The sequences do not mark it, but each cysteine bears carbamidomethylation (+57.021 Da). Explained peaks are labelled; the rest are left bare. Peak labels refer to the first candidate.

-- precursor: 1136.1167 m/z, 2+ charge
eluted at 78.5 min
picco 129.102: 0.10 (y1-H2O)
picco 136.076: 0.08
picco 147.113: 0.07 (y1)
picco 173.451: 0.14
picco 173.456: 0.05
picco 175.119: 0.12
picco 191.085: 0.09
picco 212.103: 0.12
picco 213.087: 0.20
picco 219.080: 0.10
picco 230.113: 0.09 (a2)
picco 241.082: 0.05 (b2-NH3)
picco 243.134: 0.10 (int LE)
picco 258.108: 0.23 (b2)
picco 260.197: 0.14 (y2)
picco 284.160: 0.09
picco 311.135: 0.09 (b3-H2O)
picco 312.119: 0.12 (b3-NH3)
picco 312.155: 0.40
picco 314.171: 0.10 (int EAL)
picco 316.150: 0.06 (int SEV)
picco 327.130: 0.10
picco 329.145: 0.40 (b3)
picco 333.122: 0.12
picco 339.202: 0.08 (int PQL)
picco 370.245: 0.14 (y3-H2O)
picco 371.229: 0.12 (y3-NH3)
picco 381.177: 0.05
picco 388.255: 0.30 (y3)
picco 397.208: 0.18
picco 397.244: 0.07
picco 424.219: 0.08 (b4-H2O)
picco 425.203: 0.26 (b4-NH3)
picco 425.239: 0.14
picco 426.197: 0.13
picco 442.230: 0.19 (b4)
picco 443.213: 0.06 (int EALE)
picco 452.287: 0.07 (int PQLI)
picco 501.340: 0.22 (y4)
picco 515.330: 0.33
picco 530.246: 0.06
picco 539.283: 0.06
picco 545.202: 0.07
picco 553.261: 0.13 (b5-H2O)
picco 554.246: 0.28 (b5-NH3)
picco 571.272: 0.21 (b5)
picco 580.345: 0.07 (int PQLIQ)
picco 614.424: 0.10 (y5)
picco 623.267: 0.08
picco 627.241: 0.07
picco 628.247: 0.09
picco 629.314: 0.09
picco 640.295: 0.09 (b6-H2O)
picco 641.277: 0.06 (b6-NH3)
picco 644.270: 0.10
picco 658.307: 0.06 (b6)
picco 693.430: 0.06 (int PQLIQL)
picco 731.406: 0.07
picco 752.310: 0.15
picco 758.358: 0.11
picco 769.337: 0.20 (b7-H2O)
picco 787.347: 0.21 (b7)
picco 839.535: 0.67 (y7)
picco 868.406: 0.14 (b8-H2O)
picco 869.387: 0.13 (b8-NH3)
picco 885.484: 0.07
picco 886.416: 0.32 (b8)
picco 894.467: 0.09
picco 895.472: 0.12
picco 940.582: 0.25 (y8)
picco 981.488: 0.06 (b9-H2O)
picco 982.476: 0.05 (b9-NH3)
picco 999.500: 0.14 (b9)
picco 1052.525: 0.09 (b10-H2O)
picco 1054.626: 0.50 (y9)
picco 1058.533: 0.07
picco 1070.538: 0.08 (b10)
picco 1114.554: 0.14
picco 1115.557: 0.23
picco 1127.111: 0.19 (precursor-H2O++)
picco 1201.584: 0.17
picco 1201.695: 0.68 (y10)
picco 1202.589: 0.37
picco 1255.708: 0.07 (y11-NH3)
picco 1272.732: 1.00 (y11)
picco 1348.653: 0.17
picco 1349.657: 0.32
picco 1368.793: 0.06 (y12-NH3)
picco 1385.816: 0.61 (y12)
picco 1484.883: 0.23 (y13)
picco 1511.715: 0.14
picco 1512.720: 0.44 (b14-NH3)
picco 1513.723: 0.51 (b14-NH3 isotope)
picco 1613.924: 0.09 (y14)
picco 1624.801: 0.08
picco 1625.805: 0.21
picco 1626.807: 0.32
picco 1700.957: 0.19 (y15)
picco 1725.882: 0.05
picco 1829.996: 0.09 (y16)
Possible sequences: {"QEALESEVIAFNTPQLIQLK": "firm"}
Mods: none
Calculated mass: 2270.2158 Da
Precursor error: +1.3 ppm
Matched intensity: 65%
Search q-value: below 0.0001
Taxon: Sulfurospirillum multivorans
Apparently also in the isolation window: SMNPDVIYFSGYYTDGGLLR, 2+, precursor 1134.54. Ions: y1 175.119, b2 219.080, b3 333.122, y5 515.330, b5 545.202, b6 644.270, y7 731.406, y8 894.467, y10 1114.554, y11 1201.584, y12 1348.653, y13 1511.715, y14 1624.801

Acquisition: The study covers Sulfurospirillum multivorans and Sulfurospirillum cavolei NBRC 109482. Conditions of this sample: material: cells; extract: crude extract, short SDS gel cleanup. The digest was prepared with trypsin. Spectra from Orbitrap Fusion, fragmentation method HCD.